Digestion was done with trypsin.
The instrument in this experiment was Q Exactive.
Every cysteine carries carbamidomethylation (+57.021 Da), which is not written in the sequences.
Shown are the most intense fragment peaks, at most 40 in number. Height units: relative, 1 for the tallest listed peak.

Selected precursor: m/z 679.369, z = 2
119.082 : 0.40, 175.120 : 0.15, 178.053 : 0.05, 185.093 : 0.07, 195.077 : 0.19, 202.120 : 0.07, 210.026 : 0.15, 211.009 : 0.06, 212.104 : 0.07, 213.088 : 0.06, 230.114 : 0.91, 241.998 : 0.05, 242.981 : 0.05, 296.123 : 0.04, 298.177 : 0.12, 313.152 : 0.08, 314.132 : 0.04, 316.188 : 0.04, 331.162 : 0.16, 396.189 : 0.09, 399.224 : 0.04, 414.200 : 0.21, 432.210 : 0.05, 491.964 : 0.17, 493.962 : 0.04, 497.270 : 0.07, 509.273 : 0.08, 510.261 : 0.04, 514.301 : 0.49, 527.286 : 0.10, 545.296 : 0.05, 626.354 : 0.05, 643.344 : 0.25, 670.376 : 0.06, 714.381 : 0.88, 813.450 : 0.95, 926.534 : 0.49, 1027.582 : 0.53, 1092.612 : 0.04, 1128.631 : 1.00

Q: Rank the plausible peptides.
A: TQTTLVAEPLER
Match confidence: confident
Also possible: none

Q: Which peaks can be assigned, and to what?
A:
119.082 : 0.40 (unassigned), 175.120 : 0.15 (y1), 178.053 : 0.05 (unassigned), 185.093 : 0.07 (unassigned), 195.077 : 0.19 (unassigned), 202.120 : 0.07 (a2), 210.026 : 0.15 (unassigned), 211.009 : 0.06 (unassigned), 212.104 : 0.07 (b2-H2O), 213.088 : 0.06 (b2-NH3), 230.114 : 0.91 (b2), 241.998 : 0.05 (unassigned), 242.981 : 0.05 (unassigned), 296.123 : 0.04 (unassigned), 298.177 : 0.12 (internal TTL-H2O), 313.152 : 0.08 (b3-H2O), 314.132 : 0.04 (b3-NH3), 316.188 : 0.04 (internal TTL), 331.162 : 0.16 (b3), 396.189 : 0.09 (unassigned), 399.224 : 0.04 (unassigned), 414.200 : 0.21 (b4-H2O), 432.210 : 0.05 (b4), 491.964 : 0.17 (unassigned), 493.962 : 0.04 (unassigned), 497.270 : 0.07 (y4-NH3), 509.273 : 0.08 (unassigned), 510.261 : 0.04 (unassigned), 514.301 : 0.49 (y4), 527.286 : 0.10 (b5-H2O), 545.296 : 0.05 (b5), 626.354 : 0.05 (b6-H2O), 643.344 : 0.25 (y5), 670.376 : 0.06 (unassigned), 714.381 : 0.88 (y6), 813.450 : 0.95 (y7), 926.534 : 0.49 (y8), 1027.582 : 0.53 (y9), 1092.612 : 0.04 (unassigned), 1128.631 : 1.00 (y10)

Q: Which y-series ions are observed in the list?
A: y1, y4, y5, y6, y7, y8, y9 and y10.

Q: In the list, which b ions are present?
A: b2, b3, b4 and b5.

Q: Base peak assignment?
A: The peak at m/z 1128.631 comes from y10, that is, the last 10 residues (TTLVAEPLER), charge 1+.

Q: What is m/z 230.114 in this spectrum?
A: The peak at m/z 230.114 comes from b2, that is, the first 2 residues (TQ), charge 1+.